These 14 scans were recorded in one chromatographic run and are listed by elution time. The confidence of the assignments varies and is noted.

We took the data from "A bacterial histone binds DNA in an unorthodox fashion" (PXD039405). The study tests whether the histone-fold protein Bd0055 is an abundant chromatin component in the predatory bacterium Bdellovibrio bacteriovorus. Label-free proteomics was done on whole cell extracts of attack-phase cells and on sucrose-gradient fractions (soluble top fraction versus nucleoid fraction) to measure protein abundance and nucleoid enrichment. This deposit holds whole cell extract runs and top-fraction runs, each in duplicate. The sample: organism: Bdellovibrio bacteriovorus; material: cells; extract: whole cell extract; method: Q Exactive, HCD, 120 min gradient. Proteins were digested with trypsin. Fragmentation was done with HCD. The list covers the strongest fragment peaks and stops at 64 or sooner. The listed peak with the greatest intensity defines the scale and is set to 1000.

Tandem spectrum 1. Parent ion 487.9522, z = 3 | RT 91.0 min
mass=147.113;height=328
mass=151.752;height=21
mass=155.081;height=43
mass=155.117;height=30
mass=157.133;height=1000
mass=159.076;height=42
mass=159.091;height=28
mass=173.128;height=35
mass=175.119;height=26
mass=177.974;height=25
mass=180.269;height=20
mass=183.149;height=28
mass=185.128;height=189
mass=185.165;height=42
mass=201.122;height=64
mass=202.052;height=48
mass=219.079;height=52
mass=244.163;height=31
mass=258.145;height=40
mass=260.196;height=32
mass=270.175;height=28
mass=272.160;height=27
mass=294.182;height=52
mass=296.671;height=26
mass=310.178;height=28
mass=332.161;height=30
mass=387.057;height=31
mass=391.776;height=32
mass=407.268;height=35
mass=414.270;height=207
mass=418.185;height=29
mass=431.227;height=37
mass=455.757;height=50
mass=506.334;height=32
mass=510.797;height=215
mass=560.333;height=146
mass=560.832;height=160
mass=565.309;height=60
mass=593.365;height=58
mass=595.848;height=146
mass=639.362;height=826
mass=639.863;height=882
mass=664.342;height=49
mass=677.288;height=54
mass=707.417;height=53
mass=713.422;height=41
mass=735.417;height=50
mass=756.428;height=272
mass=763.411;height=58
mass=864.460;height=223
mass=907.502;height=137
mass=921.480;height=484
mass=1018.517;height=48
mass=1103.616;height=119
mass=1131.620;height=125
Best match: AISAVIH[Carbamidomethyl]GLEGPIK
Estimated probability: 0.70
Other candidates: AISAVIHGLE[Carbamidomethyl]GPIK, probability 0.05
Annotation (best match): 147.113 y1, 155.081 int GP, 157.133 a2, 159.076 int SA, 173.128 int IS-CO, 185.128 b2, 201.122 int IS, 244.163 a3, 258.145 int SAV, 260.196 y2, 272.160 b3, 414.270 y4, 510.797 y9++, 560.333 y10++, 560.832 y10++ isotope, 595.848 y11++, 639.362 y12++, 639.863 y12++ isotope, 713.422 y7, 907.502 y8

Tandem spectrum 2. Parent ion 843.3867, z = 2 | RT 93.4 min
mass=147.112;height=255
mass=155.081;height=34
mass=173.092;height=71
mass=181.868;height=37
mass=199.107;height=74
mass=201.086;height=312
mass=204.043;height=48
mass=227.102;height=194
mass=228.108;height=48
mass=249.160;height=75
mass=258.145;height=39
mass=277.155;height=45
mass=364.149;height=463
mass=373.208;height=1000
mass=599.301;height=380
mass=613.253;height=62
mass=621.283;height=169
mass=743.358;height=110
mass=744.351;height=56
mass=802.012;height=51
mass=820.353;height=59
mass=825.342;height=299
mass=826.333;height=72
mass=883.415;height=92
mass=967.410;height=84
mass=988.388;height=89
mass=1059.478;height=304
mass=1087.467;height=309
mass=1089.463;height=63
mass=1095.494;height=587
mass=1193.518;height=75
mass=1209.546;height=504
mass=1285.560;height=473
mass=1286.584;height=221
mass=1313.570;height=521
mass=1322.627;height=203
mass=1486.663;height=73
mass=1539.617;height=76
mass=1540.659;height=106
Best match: AEYINPDYVPEPEK plus a sodium ion in place of a proton (+21.982 Da), site not determined
Estimated probability: 0.90
Annotation: 147.112 y1, 173.092 a2, 199.107 int PE-CO, 201.086 b2, 227.102 int PE, 249.160 int YI-CO, 258.145 y2-H2O, 277.155 int YI, 364.149 b3, 373.208 y3, 599.301 y5, 825.342 b7, 988.388 b8, 1059.478 a9, 1087.467 b9, 1095.494 y9, 1209.546 y10, 1285.560 a11, 1313.570 b11, 1322.627 y11

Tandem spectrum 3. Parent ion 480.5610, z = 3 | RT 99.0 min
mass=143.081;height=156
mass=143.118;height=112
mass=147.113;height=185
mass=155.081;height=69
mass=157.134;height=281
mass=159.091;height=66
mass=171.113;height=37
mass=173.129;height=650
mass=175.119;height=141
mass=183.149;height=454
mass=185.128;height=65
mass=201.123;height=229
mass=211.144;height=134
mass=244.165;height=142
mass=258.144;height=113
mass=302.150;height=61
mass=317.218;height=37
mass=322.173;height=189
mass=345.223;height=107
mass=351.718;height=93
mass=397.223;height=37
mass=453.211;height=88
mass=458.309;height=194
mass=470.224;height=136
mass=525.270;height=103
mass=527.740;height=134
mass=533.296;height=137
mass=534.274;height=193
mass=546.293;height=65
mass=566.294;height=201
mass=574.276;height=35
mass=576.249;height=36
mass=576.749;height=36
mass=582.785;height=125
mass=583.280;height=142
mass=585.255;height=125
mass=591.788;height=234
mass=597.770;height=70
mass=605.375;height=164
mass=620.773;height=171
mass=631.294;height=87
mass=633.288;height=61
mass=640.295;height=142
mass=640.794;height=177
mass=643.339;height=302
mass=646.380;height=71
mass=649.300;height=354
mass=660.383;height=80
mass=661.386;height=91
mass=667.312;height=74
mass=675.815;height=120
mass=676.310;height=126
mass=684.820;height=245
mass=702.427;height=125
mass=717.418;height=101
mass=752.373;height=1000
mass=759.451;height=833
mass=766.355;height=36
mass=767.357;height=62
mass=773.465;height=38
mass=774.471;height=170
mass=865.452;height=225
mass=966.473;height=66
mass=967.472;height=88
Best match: AADDAAGLAISEGLK with a calcium ion in place of two protons (+37.947 Da); the site is not settled
Estimated probability: 0.90
Annotation: 143.081 b2, 147.113 y1, 258.144 y5-H2O++, 317.218 y3, 533.296 y5, 582.785 y12-H2O++, 583.280 y12-NH3++, 591.788 y12++, 640.295 y13-H2O++, 640.794 y13-NH3++, 646.380 y6, 649.300 y13++, 675.815 y14-H2O++, 676.310 y14-NH3++, 684.820 y14++, 717.418 y7

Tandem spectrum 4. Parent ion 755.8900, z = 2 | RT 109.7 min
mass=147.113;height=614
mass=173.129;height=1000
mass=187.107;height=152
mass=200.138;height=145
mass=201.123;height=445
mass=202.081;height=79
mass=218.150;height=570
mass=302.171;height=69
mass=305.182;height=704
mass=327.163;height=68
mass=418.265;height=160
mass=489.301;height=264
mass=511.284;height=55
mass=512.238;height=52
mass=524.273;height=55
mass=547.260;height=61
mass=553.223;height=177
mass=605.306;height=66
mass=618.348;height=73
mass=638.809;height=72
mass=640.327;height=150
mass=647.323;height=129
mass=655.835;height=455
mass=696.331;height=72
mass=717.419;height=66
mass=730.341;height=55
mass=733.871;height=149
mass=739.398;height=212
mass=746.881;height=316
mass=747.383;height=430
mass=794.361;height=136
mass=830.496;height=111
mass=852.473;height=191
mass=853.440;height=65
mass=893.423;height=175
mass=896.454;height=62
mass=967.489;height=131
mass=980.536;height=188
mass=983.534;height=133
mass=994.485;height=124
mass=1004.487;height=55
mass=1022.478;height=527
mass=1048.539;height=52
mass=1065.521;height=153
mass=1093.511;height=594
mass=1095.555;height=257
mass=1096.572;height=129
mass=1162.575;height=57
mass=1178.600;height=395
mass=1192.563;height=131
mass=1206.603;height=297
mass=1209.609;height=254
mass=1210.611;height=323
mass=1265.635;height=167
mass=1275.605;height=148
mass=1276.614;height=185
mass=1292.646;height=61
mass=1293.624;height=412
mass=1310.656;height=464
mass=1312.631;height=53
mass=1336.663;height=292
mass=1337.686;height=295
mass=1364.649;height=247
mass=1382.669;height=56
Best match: SLTNDQIVEALSAK with a sodium ion in place of a proton (+21.982 Da) (unlocalised)
Estimated probability: 0.90
Annotation: 147.113 y1, 173.129 a2, 200.138 y2-H2O, 201.123 b2, 218.150 y2, 302.171 b3, 305.182 y3, 418.265 y4, 489.301 y5, 553.223 b5, 605.306 y11++, 618.348 y6, 647.323 y12-NH3++, 655.835 y12++, 717.419 y7, 746.881 prec-H2O++, 747.383 prec-NH3++, 794.361 b7, 830.496 y8, 893.423 b8, 994.485 a9, 1022.478 b9, 1065.521 a10, 1093.511 b10, 1095.555 y10, 1178.600 a11, 1192.563 y11-NH3, 1206.603 b11, 1209.609 y11, 1210.611 y11 isotope, 1265.635 a12, 1275.605 b12-H2O, 1276.614 b12-NH3, 1292.646 y12-H2O, 1293.624 b12, 1310.656 y12, 1336.663 a13, 1364.649 b13

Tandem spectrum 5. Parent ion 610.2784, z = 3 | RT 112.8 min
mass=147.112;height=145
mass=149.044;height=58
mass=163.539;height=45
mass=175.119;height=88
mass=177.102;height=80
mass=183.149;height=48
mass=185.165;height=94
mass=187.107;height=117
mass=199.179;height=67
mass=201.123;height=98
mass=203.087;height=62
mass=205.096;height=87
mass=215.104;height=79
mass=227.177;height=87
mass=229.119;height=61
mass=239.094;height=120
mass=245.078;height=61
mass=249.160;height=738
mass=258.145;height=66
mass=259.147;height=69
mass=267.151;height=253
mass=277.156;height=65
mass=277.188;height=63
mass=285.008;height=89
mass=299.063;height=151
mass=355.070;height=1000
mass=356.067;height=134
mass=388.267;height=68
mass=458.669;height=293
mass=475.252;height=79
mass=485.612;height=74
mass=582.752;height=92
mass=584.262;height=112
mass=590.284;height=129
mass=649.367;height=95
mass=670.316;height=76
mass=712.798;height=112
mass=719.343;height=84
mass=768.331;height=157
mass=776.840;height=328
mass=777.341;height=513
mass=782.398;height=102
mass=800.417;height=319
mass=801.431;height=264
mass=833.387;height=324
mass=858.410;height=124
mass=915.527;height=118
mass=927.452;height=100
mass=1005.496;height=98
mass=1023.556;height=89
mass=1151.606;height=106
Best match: YIDEEVEIPLDEAQK and a potassium ion in place of a proton (+37.956 Da), position not fixed by the fragments
Estimated probability: 0.90
Annotation: 147.112 y1, 249.160 a2, 258.145 y2-NH3, 259.147 b2-H2O, 277.156 b2, 475.252 y4, 590.284 y5, 719.343 y12++, 768.331 y13-NH3++, 776.840 y13++, 777.341 y13++ isotope, 782.398 y7-H2O, 800.417 y7, 833.387 y14++

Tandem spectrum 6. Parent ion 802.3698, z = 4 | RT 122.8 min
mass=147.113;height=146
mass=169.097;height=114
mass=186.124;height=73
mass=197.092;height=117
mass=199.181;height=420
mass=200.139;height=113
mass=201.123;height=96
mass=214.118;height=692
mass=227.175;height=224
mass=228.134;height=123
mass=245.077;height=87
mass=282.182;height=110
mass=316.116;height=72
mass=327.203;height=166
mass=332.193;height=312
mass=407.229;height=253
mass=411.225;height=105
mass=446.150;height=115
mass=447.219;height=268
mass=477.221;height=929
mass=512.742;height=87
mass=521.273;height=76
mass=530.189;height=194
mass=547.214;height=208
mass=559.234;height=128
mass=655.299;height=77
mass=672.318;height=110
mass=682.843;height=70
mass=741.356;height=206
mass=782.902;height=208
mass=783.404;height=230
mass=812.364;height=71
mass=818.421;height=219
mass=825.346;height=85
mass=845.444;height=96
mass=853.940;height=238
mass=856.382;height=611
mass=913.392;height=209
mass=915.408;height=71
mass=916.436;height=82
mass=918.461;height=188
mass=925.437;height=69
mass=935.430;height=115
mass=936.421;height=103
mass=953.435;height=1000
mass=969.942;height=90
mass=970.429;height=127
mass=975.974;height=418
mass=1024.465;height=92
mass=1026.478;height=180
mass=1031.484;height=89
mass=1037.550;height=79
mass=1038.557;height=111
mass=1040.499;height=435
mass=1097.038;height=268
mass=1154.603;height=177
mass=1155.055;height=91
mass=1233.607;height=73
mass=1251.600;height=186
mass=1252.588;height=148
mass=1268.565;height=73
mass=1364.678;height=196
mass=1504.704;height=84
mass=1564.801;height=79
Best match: ILNDSEIIDFADHHAGTMAMAPN[Deamidated]GYNPYK
Estimated probability: 0.90
Annotation: 147.113 y1, 199.181 a2, 227.175 b2, 407.229 y3, 446.150 int NDSE, 477.221 y8++, 512.742 y9++, 521.273 y4, 547.214 int PN[Deamidated]GYN, 655.299 b6-NH3, 672.318 b6, 741.356 y6, 856.382 y7, 916.436 b17-H2O++, 925.437 b17++, 953.435 y8, 1024.465 y9, 1026.478 b19++

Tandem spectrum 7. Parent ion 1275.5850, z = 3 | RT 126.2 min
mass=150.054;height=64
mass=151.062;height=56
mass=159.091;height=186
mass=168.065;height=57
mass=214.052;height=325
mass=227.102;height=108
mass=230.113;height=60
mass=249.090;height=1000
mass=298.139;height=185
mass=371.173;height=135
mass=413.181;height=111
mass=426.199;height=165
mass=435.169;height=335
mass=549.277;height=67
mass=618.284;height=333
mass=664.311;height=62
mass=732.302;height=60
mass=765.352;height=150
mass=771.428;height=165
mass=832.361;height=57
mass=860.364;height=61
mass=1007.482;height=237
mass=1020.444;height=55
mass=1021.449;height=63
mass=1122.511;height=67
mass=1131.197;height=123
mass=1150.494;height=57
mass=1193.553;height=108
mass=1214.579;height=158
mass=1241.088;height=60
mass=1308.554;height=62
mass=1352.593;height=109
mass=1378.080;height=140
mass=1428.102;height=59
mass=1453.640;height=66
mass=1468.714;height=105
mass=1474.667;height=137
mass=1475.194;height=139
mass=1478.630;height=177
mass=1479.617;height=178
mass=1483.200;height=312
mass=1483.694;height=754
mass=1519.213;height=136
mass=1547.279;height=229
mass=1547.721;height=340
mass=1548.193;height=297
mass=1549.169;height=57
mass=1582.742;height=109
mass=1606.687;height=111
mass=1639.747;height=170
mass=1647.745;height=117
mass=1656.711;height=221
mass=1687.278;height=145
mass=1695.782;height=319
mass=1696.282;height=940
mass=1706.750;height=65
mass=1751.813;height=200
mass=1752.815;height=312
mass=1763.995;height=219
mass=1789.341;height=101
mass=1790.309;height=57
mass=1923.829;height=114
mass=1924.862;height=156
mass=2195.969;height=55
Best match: TM[Oxidation]WPEAGAPGAFIAVDRN[Deamidated]GDGQITTEDELFGNQGDK
Estimated probability: 0.90
Annotation: 159.091 immonium W, 249.090 b2, 298.139 int PEA, 371.173 b3-CH4SO, 413.181 int WPE, 426.199 int PEAGA, 435.169 b3, 618.284 y6, 732.302 b6, 765.352 y7, 832.361 a8, 860.364 b8, 1007.482 y9, 1122.511 y10, 1352.593 y12, 1453.640 y13, 1474.667 y28-NH3++, 1483.200 y28++, 1483.694 y28++ isotope, 1582.742 y31++, 1687.278 y33-NH3++, 1695.782 y33++, 1696.282 y33++ isotope, 1751.813 y16, 1752.815 y16 isotope, 1923.829 y18

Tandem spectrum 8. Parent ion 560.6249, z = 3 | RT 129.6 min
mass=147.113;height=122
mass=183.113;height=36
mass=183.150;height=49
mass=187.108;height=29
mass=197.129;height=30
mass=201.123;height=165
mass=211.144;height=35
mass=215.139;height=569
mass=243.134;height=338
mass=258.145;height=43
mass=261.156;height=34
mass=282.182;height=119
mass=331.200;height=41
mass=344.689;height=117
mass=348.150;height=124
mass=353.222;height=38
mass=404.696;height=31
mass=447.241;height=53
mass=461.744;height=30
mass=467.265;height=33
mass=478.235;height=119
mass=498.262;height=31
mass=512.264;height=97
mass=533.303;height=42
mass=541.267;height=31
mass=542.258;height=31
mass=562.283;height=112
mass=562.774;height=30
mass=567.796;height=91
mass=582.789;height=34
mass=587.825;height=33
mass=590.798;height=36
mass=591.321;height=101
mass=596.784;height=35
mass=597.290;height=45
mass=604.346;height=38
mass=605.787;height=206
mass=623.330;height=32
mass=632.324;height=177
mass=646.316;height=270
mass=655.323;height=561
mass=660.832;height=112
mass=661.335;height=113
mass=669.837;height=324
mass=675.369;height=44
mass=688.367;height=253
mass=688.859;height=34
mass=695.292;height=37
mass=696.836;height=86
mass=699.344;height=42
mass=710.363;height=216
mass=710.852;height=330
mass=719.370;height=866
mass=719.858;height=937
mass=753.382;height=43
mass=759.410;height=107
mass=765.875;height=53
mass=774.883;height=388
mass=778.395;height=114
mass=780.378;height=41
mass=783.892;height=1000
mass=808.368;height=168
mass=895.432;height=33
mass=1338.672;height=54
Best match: IEVSVELIAPIAMEK plus a calcium ion in place of two protons (+37.947 Da), site not determined
Estimated probability: 0.90
Annotation: 147.113 y1, 183.150 int PI-CO, 187.108 int VS, 211.144 int PI, 215.139 a2, 243.134 b2, 258.145 y2-H2O, 282.182 int IAP, 344.689 y6++, 478.235 y4, 591.321 y5, 660.832 y12-H2O++, 661.335 y12-H2O++ isotope, 669.837 y12++, 688.367 y6, 695.292 b6, 710.363 y13-H2O++, 710.852 y13-NH3++, 719.370 y13++, 759.410 y7, 774.883 y14-H2O++, 780.378 a7, 783.892 y14++, 808.368 b7, 1338.672 y12

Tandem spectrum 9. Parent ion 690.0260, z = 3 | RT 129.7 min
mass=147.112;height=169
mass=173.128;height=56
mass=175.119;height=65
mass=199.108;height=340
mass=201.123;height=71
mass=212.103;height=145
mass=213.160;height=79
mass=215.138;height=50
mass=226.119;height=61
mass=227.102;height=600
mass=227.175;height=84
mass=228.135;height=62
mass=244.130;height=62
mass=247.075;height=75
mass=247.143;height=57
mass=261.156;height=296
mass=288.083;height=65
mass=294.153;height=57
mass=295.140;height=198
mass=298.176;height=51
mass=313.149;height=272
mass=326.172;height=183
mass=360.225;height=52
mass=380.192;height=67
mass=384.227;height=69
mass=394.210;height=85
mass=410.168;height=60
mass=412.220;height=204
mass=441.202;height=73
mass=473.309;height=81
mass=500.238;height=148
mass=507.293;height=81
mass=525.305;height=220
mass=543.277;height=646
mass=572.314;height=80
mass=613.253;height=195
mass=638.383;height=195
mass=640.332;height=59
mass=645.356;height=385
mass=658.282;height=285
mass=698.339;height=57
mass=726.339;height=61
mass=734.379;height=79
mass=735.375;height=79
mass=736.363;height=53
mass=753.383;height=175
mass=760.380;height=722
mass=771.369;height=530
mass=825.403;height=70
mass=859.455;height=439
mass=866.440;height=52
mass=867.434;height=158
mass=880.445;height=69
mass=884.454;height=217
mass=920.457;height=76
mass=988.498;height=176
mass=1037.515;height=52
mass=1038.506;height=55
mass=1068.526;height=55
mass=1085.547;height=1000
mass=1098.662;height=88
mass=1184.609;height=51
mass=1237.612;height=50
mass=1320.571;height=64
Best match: MDPNTVLIVPEVN[Deamidated]GDLVNK
Estimated probability: 0.99
Annotation: 147.112 y1, 173.128 int TV-CO, 199.108 int PE-CO, 201.123 int TV, 212.103 int PN, 213.160 int VL, 227.102 int PE, 227.175 int LI, 244.130 y2-NH3, 247.075 b2, 261.156 y2, 288.083 int N[Deamidated]GD, 295.140 int PNT-H2O, 313.149 int PNT, 326.172 int VPE, 360.225 y3, 412.220 int PNTV, 473.309 y4, 525.305 int PNTVL, 543.277 y10++, 638.383 int PNTVLI, 645.356 y6, 658.282 b6, 760.380 y7, 771.369 b7, 859.455 y8, 866.440 b8-H2O, 867.434 b8-NH3, 884.454 b8, 988.498 y9, 1068.526 y10-NH3, 1085.547 y10, 1184.609 y11

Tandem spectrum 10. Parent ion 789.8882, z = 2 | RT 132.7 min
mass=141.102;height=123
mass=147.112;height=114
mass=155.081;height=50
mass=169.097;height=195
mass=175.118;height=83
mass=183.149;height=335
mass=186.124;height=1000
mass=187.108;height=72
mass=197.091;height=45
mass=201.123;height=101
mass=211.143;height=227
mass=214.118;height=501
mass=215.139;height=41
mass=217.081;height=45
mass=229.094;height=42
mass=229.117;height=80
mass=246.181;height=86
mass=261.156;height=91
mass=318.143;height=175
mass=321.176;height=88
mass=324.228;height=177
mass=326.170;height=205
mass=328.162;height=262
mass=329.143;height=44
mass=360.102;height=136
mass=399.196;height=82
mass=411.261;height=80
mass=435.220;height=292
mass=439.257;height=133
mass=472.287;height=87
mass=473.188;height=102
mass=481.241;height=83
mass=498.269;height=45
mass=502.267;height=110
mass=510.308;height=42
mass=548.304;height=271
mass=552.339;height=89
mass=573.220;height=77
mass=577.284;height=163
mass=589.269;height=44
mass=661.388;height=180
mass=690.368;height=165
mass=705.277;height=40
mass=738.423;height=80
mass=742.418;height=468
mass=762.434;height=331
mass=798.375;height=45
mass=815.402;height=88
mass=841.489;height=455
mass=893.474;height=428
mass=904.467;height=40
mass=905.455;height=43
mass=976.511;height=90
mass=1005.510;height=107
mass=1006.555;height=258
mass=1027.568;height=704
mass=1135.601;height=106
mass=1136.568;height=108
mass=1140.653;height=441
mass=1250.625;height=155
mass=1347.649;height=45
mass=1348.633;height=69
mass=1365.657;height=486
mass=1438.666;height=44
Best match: NVN[Deamidated]DELMTLLNSSK
Estimated probability: 0.99
Annotation: 147.112 y1, 186.124 a2, 197.091 b2-NH3, 214.118 b2, 215.139 int TL, 321.176 y3, 329.143 b3, 360.102 int N[Deamidated]DE, 435.220 y4, 473.188 int N[Deamidated]DEL, 548.304 y5, 573.220 b5, 661.388 y6, 762.434 y7, 893.474 y8, 1006.555 y9, 1135.601 y10, 1250.625 y11, 1347.649 y12-H2O, 1348.633 y12-NH3, 1365.657 y12

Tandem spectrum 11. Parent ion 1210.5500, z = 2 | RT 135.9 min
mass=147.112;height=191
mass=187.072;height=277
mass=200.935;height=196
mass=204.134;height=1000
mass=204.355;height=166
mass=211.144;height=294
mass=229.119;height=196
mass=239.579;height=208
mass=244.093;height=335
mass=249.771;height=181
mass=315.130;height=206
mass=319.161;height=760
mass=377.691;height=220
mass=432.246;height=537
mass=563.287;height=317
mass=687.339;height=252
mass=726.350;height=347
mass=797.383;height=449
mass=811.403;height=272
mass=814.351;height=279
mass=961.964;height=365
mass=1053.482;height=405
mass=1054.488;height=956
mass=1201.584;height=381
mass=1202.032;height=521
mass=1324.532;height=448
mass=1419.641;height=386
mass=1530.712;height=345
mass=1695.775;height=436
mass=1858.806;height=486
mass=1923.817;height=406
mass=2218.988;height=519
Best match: GEGAPSPIYEGEDSVIAYMLDGK and a sodium ion in place of a proton (+21.982 Da), position not fixed by the fragments
Estimated probability: 0.90
Annotation: 147.112 y1, 187.072 b2, 204.134 y2, 211.144 int PI, 229.119 int LD, 244.093 b3, 315.130 b4, 319.161 y3, 432.246 y4, 563.287 y5, 687.339 int PSPIYE, 726.350 y6, 797.383 y7, 1053.482 y19++, 1202.032 prec-NH3++, 1324.532 b13, 1419.641 y13

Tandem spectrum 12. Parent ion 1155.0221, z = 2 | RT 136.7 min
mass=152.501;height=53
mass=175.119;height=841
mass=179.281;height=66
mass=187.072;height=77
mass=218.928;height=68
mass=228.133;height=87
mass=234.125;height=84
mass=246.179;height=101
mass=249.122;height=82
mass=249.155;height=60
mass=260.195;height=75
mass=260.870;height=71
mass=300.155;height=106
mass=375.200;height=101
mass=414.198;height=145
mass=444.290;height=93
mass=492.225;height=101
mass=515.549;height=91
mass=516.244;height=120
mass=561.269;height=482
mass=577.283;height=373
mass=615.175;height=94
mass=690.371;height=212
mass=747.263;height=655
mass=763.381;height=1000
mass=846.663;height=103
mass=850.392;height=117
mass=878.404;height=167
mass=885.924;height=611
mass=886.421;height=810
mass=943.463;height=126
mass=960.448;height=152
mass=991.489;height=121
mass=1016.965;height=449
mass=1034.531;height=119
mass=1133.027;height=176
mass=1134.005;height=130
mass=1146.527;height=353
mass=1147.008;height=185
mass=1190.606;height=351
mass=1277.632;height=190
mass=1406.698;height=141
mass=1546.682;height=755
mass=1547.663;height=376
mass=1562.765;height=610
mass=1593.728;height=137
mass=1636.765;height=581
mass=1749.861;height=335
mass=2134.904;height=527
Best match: unassigned

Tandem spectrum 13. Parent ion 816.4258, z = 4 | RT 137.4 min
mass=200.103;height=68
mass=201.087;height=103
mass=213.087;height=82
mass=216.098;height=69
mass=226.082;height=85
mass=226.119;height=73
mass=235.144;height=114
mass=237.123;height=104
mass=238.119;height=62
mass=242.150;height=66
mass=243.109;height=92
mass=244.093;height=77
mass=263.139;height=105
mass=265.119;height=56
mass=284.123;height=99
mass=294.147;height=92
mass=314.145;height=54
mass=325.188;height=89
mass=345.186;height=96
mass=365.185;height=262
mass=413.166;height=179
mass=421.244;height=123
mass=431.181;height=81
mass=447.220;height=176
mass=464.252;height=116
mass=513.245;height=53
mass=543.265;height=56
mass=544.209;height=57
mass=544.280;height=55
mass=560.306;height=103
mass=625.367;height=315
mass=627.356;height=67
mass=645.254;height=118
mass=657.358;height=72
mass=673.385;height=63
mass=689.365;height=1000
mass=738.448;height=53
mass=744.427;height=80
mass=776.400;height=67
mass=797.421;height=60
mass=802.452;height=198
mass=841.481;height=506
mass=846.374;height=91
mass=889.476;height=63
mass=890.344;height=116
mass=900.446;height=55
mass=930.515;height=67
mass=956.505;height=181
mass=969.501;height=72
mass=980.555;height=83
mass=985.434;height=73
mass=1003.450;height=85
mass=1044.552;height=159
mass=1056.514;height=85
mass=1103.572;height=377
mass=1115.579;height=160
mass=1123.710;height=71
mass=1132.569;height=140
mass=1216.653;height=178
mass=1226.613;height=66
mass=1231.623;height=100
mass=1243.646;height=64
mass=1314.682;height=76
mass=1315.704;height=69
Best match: ETAEMTSASILQNTAVSVLAQANQLPQVAM[Oxidation]K via the M+2 peak
Estimated probability: 0.85
Annotation: 200.103 int AQ, 201.087 int AE, 213.087 b2-H2O, 216.098 int NT, 226.119 int PQ, 242.150 int LQ, 243.109 int QN, 284.123 b3-H2O, 294.147 y2, 314.145 int QAN, 325.188 int PQV, 345.186 y6++, 365.185 y3, 413.166 b4-H2O, 431.181 b4, 447.220 y4-NH3, 464.252 y4, 544.209 b5-H2O, 625.367 y6-CH4SO, 645.254 b6-H2O, 689.365 y6, 738.448 y7-CH4SO, 802.452 y7, 890.344 b9-H2O, 930.515 y8, 980.555 y9-CH4SO, 1003.450 b10-H2O, 1044.552 y9, 1115.579 y10, 1226.613 y11-NH3, 1243.646 y11, 1314.682 y12

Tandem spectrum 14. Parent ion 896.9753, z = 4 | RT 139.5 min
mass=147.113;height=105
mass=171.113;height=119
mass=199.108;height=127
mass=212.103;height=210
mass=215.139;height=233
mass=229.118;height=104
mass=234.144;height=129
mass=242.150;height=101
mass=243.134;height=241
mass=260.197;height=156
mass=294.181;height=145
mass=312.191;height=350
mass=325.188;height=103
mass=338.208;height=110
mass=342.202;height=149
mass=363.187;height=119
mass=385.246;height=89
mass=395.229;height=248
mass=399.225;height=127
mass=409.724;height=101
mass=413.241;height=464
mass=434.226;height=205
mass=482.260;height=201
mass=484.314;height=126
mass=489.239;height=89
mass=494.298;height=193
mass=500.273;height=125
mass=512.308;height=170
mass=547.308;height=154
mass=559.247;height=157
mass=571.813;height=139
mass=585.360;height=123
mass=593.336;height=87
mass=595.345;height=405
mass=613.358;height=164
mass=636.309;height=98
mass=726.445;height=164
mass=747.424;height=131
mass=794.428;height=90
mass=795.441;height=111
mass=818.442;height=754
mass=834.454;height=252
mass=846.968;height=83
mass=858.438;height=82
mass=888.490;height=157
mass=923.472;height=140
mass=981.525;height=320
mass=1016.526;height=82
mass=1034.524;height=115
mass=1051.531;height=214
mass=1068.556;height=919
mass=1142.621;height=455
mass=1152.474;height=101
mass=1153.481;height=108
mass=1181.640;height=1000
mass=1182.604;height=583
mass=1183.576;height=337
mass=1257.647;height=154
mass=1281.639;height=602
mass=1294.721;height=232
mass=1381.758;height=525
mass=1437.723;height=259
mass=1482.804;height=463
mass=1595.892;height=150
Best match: LDIM[Oxidation]FVDALNRPWQLGTLQVDPNLPQAFDLK via the M+1 peak
Estimated probability: 0.85
Annotation: 147.113 y1, 229.118 b2, 260.197 y2, 342.202 b3, 409.724 y7++, 489.239 b4, 571.813 y10++, 593.336 y5, 636.309 b5, 818.442 y7, 858.438 b14++, 888.490 y23+++, 1034.524 b9, 1142.621 y10, 1257.647 y11